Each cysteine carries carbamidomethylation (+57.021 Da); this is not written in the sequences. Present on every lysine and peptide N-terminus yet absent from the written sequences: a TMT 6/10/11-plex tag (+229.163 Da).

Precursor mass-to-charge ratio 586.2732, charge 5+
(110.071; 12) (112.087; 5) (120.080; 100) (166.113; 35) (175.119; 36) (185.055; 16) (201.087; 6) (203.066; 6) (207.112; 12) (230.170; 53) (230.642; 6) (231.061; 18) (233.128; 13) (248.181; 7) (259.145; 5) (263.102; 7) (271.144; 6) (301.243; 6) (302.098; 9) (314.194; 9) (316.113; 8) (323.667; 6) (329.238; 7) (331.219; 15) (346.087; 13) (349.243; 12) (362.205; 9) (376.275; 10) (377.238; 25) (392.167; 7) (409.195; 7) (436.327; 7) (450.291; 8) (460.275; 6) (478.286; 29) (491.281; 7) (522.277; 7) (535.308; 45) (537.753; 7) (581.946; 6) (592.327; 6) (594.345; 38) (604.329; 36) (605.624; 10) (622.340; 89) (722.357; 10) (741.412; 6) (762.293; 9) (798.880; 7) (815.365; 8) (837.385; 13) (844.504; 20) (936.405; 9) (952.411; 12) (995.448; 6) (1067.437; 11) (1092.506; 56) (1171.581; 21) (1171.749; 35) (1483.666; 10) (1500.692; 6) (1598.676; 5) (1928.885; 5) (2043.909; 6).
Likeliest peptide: FTGSFDDDAEIHRDPYGEEADRR
ID confidence: 0.99
Theoretical neutral mass: 2926.3321 Da
Mass error: -0.8 ppm
Explained intensity: 73%
Neutral mass: 2926.330 Da
Order not fixed by the main ion series: F5-D6, D8-I11, H12-D14, Y16-E18, A20-D21
Assigned peaks: 120.08 [immonium F] | 622.34 [b4] | 1092.51 [y9] | 230.17 [whole tag] | 535.31 [b3] | 594.35 [a4] | 604.33 [b4-H2O] | 175.12 [y1] | 166.11 [y2++] | 478.29 [b2] | 377.24 [b1] | 231.06 [int DD] | 331.22 [y2] | 346.09 [int DDD] | 110.07 [immonium H] | 349.24 [a1] | 1483.67 [y12-NH3] | 314.19 [y2-NH3] | 302.10 [int DDA] | 450.29 [a2] | 815.37 [y7-NH3] | 316.11 [int DAE] | 263.10 [int FD] | 537.75 [y9-H2O++] | 798.88 [y13-NH3++] | 409.20 [int HRD] | 522.28 [int IHRD] | 203.07 [int DD-CO] | 2043.91 [y17] | 323.67 [y5++] | 201.09 [int AE] | 1500.69 [y12] | 995.45 [y8] | 460.28 [b2-H2O] | 259.15 [y4++] | 112.09 [immonium R-NH3] | 1928.89 [y16]

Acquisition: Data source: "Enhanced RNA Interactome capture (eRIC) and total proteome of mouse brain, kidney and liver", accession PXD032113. Material from Mus musculus was analysed. Conditions of this sample: strain: C57BL/6J; genotype: wild type. Protease: trypsin. Spectrometer: Orbitrap Fusion Lumos.